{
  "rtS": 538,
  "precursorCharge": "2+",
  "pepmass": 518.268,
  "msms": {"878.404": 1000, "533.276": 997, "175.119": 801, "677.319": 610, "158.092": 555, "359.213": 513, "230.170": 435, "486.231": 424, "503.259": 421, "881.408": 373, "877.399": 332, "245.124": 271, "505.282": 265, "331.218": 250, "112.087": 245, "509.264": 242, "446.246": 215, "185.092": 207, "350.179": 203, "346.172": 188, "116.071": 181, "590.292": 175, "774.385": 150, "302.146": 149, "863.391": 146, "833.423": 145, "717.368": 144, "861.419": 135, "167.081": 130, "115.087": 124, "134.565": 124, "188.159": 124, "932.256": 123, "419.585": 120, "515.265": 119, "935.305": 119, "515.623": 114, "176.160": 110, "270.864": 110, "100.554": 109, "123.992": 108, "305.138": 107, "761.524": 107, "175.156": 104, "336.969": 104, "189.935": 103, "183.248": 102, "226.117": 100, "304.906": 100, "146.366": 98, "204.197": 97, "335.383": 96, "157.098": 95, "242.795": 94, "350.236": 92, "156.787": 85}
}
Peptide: [TMT6plex]-ESSPSGSR
Estimated probability: 99%
Formula: C38[13C]4H71N12[15N]O17 | Calculated mass: 1034.5195 Da | Explained intensity: 60% | Bond coverage: 6 of 7 | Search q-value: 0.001 | Residues the ladder does not order: P4-S5
Peak assignments: 175.12 y1, 503.26 y5, 590.29 y6, 677.32 y7, 359.21 b1, 446.25 b2, 533.28 b3, 717.37 b5, 774.39 b6, 861.42 b7, 158.09 y1-NH3, 245.12 y2-NH3, 302.15 y3-NH3, 486.23 y5-NH3, 515.27 b3-H2O, 331.22 a1, 505.28 a3, 833.42 a7, 509.26 precursor-H2O(2+), 157.10 SP-CO internal, 167.08 SP-H2O internal, 185.09 SP internal, 112.09 R-NH3 immonium, 230.17 whole tag

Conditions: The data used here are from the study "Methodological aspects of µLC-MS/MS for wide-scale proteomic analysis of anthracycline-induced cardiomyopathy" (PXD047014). The sample was obtained from Oryctolagus cuniculus. Recorded for this sample: strain: New Zealand White; material: left ventricular myocardium; tmt channels: daunorubicin-treated and saline control, 3 animals each. Protein digestion was performed with trypsin. Measured on Q Exactive (HCD).